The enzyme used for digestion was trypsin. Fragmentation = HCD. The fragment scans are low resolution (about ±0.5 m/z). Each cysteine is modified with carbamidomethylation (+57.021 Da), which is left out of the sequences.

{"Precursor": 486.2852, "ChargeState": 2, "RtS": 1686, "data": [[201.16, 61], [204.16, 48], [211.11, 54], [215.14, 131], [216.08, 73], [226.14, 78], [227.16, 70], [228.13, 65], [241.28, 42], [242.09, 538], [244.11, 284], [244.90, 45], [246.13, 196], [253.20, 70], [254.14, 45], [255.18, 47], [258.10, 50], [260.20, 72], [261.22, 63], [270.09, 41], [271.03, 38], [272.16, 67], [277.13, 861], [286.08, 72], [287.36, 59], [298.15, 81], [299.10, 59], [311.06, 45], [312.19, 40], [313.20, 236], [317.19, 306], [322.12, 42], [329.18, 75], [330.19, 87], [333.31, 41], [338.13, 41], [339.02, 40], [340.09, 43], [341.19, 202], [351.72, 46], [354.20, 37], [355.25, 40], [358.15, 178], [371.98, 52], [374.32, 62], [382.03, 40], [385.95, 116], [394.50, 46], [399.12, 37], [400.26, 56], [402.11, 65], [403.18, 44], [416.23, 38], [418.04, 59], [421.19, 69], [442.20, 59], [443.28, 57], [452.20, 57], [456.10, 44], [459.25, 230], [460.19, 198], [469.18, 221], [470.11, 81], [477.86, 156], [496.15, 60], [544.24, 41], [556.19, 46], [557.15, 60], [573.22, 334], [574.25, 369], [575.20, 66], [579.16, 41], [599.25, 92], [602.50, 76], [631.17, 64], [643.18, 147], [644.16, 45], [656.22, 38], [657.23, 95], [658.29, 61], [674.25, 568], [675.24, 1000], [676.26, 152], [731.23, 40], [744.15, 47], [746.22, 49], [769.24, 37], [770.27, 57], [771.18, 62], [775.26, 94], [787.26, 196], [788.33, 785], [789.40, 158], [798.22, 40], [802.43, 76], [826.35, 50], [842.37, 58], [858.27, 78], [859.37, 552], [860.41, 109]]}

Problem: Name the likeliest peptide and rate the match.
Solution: IAITNGGGIR [0.98]

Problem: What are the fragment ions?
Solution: 298.15: b3 | 399.12: b4 | 402.11: y4 | 459.25: y5 | 496.15: b5-NH3 | 573.22: y6 | 599.25: a7 | 657.23: y7-NH3 | 674.25: y7 | 787.26: y8

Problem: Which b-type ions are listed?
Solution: b3 and b4.

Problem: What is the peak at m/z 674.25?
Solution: That peak, m/z 674.25, is y7: the last 7 residues (TNGGGIR), charge 1+.